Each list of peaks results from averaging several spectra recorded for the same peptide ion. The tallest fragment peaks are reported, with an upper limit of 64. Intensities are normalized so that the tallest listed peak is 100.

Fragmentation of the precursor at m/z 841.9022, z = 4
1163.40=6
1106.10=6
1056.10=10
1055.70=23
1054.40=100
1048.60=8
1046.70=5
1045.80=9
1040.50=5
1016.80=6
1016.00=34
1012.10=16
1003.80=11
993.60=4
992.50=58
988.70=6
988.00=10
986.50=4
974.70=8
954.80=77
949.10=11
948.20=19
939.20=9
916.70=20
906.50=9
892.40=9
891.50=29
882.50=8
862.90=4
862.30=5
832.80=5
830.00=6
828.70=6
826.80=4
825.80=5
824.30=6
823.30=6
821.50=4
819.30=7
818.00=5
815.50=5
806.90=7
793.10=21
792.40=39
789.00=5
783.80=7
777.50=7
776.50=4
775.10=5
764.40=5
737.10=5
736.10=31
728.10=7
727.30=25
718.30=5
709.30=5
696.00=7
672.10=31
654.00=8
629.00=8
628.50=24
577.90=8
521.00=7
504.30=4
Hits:
1. GFDALNYEEHVDYDIIQSTNPAYHNAIVR: 0.99
Bonds covered: 15 of 28
Taxon: Schizosaccharomyces pombe
Residues the ladder does not order: G1-F2, Y7-V11, D14-I15, P21-Y23, H24-R29
Fragment ions:
1163.40=6 "?"
1106.10=6 "b19++"
1056.10=10 "?"
1055.70=23 "b18++"
1054.40=100 "y27+++"
1048.60=8 "?"
1046.70=5 "?"
1045.80=9 "y18++"
1040.50=5 "y9+"
1016.80=6 "?"
1016.00=34 "y26+++"
1012.10=16 "b17++"
1003.80=11 "?"
993.60=4 "?"
992.50=58 "y25+++"
988.70=6 "?"
988.00=10 "y17++"
986.50=4 "?"
974.70=8 "?"
954.80=77 "y24+++"
949.10=11 "?"
948.20=19 "b16++"
939.20=9 "b16-H2O++"
916.70=20 "y23+++"
906.50=9 "y16++"
892.40=9 "?"
891.50=29 "b15++"
882.50=8 "b15-H2O++ or a8+"
862.90=4 "?"
862.30=5 "?"
832.80=5 "?"
830.00=6 "?"
828.70=6 "?"
826.80=4 "?"
825.80=5 "?"
824.30=6 "?"
823.30=6 "?"
821.50=4 "?"
819.30=7 "?"
818.00=5 "?"
815.50=5 "?"
806.90=7 "?"
793.10=21 "?"
792.40=39 "y14++"
789.00=5 "?"
783.80=7 "?"
777.50=7 "?"
776.50=4 "?"
775.10=5 "?"
764.40=5 "?"
737.10=5 "?"
736.10=31 "y13++"
728.10=7 "?"
727.30=25 "?"
718.30=5 "?"
709.30=5 "y6+"
696.00=7 "?"
672.10=31 "y12++"
654.00=8 "?"
629.00=8 "?"
628.50=24 "y11++"
577.90=8 "y10++"
521.00=7 "?"
504.30=4 "b5+"

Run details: Source organism: Schizosaccharomyces pombe. Ions fragmented via CID. Fragment m/z values are accurate only to about 0.5.